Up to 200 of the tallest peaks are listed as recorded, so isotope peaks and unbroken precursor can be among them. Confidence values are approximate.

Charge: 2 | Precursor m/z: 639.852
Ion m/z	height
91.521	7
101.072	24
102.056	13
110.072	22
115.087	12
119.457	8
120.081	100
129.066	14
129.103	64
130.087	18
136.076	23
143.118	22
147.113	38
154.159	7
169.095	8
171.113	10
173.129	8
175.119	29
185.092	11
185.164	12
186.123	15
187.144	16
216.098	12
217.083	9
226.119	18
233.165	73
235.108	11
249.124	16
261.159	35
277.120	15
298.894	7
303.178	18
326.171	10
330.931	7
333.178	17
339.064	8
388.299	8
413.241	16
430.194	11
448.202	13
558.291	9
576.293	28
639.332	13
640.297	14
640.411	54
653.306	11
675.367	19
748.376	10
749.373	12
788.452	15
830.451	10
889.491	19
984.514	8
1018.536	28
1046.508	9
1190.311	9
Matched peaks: {"147.113": "y1 +K", "333.178": "y3 +GE", "448.202": "y4 +D", "576.293": "y5 +K", "675.367": "y6 +V", "788.452": "y7 +L", "889.491": "y8 +T", "1018.536": "y9 +E", "261.159": "b2 +LF", "129.103": "y1-H2O", "130.087": "y1-NH3", "430.194": "y4-H2O", "558.291": "y5-H2O", "233.165": "a2", "249.124": "int. FE-CO", "277.120": "int. FE", "102.056": "immonium E", "120.081": "immonium F"}
Peptide: LFETLVKDGEK
Probability correct: 0.99
Molecular formula: C58H95N13O19
Calculated mass: 1277.6867 Da
Intensity explained: 50%
Backbone bonds with an ion: 8 of 10
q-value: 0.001
Observed mass: 1277.689 Da

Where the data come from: Proteolysis: trypsin. The fragmentation method was HCD, and the measurements were made on Q Exactive.